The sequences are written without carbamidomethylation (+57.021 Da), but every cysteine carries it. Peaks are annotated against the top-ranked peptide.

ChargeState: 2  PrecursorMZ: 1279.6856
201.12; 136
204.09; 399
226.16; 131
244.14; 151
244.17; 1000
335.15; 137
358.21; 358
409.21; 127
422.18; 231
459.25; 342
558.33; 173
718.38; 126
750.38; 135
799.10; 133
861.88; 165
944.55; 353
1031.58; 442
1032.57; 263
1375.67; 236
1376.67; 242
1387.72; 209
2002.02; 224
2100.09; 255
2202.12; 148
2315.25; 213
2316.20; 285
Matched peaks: -
Top candidate: unknown
Observed mass: 2557.357 Da

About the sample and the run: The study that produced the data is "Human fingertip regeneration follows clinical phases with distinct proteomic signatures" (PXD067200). The sample comes from Homo sapiens. Conditions of this sample: material: wound fluid; clinical group: fingertip amputation wound; treatment: silicone finger cap. Cleavage enzyme: trypsin. The measurements were made on Q Exactive HF.